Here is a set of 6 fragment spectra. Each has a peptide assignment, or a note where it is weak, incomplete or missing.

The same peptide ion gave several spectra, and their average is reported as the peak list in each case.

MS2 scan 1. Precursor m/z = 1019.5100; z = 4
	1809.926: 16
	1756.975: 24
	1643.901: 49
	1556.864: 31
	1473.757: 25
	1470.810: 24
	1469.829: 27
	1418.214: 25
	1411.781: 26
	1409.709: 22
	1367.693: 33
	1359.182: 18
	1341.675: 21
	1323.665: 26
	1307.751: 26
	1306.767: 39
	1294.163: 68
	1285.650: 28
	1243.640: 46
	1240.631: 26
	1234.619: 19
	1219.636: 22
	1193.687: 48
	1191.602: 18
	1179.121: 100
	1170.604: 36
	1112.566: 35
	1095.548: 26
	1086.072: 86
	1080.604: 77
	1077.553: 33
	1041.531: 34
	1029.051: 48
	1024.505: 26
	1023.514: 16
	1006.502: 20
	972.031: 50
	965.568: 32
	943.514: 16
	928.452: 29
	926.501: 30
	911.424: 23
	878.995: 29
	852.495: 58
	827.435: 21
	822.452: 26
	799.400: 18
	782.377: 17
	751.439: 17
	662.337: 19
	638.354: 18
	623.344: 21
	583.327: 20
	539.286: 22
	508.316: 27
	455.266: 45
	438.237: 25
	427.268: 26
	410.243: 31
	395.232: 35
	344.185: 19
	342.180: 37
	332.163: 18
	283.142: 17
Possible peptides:
1. GGLNLTNEELAQTFTEWNNGELSSYLIDITKDIFTK 0.99
Modified residues: none
Elemental formula: C182H280N44O62
Theoretical neutral mass: 4074.0110 Da
Organism: Escherichia coli
Assignments: 395.23 (y3+), 508.32 (y4+), 623.34 (y5+), 751.44 (y6+), 852.50 (y7+), 965.57 (y8+), 1080.60 (y9+), 1193.69 (y10+), 1306.77 (y11+), 1469.83 (y12+), 1556.86 (y13+), 1643.90 (y14+), 822.45 (y14++), 1756.98 (y15+), 879.00 (y15++), 943.51 (y16++), 972.03 (y17++), 1029.05 (y18++), 1086.07 (y19++), 1179.12 (y20++), 1243.64 (y21++), 1294.16 (y22++), 1367.69 (y23++), 1418.21 (y24++), 342.18 (b4+), 455.27 (b5+), 799.40 (b8+), 928.45 (b9+), 1041.53 (b10+), 1112.57 (b11+), 1240.63 (b12+), 1341.68 (b13+), 1077.55 (y19-NH3++), 1170.60 (y20-NH3++), 1234.62 (y21-H2O++), 1285.65 (y22-NH3++), 1359.18 (y23-NH3++), 1409.71 (y24-NH3++), 438.24 (b5-NH3+), 539.29 (b6-NH3+), 782.38 (b8-NH3+), 911.42 (b9-NH3+), 1023.51 (b10-H2O+), 1024.51 (b10-NH3+), 1095.55 (b11-NH3+), 1323.67 (b13-H2O+), 427.27 (a5+), 1307.75 (y11+ iso1), 1470.81 (y12+ iso1)

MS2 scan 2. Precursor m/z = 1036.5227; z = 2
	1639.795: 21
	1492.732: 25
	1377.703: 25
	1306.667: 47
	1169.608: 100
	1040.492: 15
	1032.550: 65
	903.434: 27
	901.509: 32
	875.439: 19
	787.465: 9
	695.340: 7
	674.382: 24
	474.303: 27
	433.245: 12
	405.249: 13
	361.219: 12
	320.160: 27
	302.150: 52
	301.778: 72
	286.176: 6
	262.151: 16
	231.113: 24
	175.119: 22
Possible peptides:
1. FTALFDAHHMNIAELVSR 0.99
Modified residues: none
Elemental formula: C93H142N26O26S
Theoretical neutral mass: 2071.0309 Da
Organism: Escherichia coli
Assignments: 175.12 (y1+), 262.15 (y2+), 361.22 (y3+), 474.30 (y4+), 674.38 (y6+), 787.47 (y7+), 901.51 (y8+), 1032.55 (y9+), 1169.61 (y10+), 1306.67 (y11+), 1377.70 (y12+), 1492.73 (y13+), 1639.80 (y14+), 320.16 (b3+), 433.25 (b4+), 695.34 (b6+), 903.43 (b8+), 1040.49 (b9+), 231.11 (b2-H2O+), 302.15 (b3-H2O+), 405.25 (a4+), 875.44 (a8+), 286.18 (int(TAL))

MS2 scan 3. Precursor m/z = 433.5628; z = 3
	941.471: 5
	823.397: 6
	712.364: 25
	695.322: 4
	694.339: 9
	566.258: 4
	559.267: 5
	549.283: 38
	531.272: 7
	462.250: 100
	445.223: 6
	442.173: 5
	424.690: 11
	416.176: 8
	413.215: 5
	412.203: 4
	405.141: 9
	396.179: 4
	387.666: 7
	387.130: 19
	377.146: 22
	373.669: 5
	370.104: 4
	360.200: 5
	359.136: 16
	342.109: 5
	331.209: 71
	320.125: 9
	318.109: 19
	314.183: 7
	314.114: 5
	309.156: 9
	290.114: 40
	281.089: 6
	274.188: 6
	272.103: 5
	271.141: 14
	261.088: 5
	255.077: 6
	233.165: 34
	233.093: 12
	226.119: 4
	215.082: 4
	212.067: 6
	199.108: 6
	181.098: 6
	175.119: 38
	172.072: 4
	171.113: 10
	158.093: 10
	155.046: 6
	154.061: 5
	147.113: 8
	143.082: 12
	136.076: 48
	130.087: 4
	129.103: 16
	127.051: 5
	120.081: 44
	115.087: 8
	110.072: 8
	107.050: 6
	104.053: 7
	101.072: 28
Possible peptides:
1. FIPTQPTTHEK 0.90
Modified residues: none
Elemental formula: C59H91N15O18
Theoretical neutral mass: 1297.6667 Da
Assignments: 147.11 (y1+), 413.22 (y3+), 712.36 (y6+), 941.47 (y8+), 129.10 (y1-H2O+), 130.09 (y1-NH3+), 396.18 (y3-NH3+), 694.34 (y6-H2O+), 695.32 (y6-NH3+), 823.40 (y7-NH3+), 412.20 (y7-NH3++), 462.25 (y8-H2O++), 233.17 (a2+), 566.26 (int(PTTHE)), 101.07 (imm(Q)), 110.07 (imm(H)), 120.08 (imm(F))

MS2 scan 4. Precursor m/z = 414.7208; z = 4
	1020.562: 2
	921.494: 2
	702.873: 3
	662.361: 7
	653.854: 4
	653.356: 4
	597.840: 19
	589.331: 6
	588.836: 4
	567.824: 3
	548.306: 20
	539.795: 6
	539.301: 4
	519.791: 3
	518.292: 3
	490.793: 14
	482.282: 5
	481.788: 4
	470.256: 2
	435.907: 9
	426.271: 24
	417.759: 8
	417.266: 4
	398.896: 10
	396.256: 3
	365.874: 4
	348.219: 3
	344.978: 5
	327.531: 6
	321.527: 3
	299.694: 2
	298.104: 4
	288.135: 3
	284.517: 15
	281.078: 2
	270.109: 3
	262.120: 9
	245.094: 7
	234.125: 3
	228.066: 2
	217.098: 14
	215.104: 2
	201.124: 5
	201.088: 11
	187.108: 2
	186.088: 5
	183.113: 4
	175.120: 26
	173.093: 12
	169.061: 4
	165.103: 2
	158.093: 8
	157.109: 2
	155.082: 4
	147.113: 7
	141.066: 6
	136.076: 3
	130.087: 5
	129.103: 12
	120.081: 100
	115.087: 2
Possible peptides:
1. FNAEVDEPRPGLRR 0.99
Modified residues: none
Elemental formula: C71H114N24O22
Theoretical neutral mass: 1654.8540 Da
Organism: Escherichia coli
Assignments: 175.12 (y1+), 299.69 (y5++), 426.27 (y7++), 284.52 (y7+++), 490.79 (y8++), 327.53 (y8+++), 548.31 (y9++), 365.87 (y9+++), 597.84 (y10++), 398.90 (y10+++), 662.36 (y11++), 262.12 (b2+), 157.11 (y1-H2O+), 158.09 (y1-NH3+), 417.76 (y7-NH3++), 481.79 (y8-H2O++), 482.28 (y8-NH3++), 539.30 (y9-H2O++), 539.80 (y9-NH3++), 588.84 (y10-H2O++), 589.33 (y10-NH3++), 653.36 (y11-H2O++), 653.85 (y11-NH3++), 245.09 (b2-NH3+), 234.13 (a2+), 155.08 (int(PG)), 173.09 (int(AE-CO)), 186.09 (int(NA)), 187.11 (int(VD-CO)), 201.09 (int(AE)), 215.10 (int(VD)), 120.08 (imm(F))

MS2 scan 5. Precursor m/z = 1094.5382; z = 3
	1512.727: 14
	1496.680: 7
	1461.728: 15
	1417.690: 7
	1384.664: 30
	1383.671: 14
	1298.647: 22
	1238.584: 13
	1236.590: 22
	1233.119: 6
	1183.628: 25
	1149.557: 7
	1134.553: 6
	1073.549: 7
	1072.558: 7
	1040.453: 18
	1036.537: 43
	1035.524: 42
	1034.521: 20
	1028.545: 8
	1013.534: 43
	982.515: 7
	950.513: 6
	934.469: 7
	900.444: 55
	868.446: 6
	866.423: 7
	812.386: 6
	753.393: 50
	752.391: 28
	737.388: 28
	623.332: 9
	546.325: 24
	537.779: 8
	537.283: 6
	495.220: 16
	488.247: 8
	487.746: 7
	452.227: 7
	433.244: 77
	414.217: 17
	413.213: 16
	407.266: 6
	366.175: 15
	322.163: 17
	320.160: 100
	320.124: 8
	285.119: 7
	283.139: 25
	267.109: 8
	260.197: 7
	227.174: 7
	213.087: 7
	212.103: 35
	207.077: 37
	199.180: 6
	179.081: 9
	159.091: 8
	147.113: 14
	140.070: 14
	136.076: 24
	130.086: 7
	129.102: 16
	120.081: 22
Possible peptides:
1. ETPNATWPVHAVITN(+0.98)STYDGLLYNTDFIK 0.60
2. ETPN(+0.98)ATWPVHAVITNSTYDGLLYNTDFIK 0.30
Organism: Escherichia coli
Assignments (top candidate): 147.11 (y1+), 260.20 (y2+), 407.27 (y3+), 623.33 (y5+), 737.39 (y6+), 900.44 (y7+), 1013.53 (y8+), 1183.63 (y10+), 1298.65 (y11+), 1461.73 (y12+), 129.10 (y1-H2O+), 130.09 (y1-NH3+), 1134.55 (y20-H2O++), 1233.12 (y22-NH3++), 213.09 (b2-H2O+), 495.22 (b5-H2O+), 283.14 (int(PNA)), 120.08 (imm(F)), 136.08 (imm(Y)), 159.09 (imm(W))

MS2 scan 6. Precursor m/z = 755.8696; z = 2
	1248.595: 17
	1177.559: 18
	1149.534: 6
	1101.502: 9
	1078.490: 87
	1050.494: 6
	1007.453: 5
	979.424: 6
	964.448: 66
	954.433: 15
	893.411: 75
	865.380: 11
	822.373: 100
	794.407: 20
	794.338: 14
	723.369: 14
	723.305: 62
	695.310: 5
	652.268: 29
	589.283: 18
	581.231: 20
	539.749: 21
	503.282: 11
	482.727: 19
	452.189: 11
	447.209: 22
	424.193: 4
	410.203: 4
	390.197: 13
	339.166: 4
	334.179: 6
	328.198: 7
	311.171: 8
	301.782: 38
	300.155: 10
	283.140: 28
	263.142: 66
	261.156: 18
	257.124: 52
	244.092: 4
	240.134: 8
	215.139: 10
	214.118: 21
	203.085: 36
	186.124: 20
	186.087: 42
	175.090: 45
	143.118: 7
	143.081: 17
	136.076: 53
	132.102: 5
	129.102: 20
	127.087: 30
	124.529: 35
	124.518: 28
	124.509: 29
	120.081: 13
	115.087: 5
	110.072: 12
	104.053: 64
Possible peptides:
1. GDAAHEAAVAANVAML 0.99
Modified residues: none
Elemental formula: C63H103N19O22S
Theoretical neutral mass: 1509.7246 Da
Organism: Escherichia coli
Assignments: 132.10 (y1+), 263.14 (y2+), 334.18 (y3+), 244.09 (b3+), 452.19 (b5+), 581.23 (b6+), 652.27 (b7+), 723.31 (b8+), 822.37 (b9+), 893.41 (b10+), 447.21 (b10++), 964.45 (b11+), 482.73 (b11++), 1078.49 (b12+), 539.75 (b12++), 1177.56 (b13+), 589.28 (b13++), 1248.60 (b14+), 424.19 (a5+), 695.31 (a8+), 1050.49 (a12+), 115.09 (int(AA-CO)), 143.08 (int(AA)), 175.09 (int(AM-CO)), 186.09 (int(AN)), 186.12 (int(NV-CO)), 203.09 (int(AM)), 214.12 (int(NV)), 257.12 (int(AAN)), 104.05 (imm(M)), 110.07 (imm(H))

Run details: The biological material was derived from Escherichia coli. MS/MS fragmentation: HCD.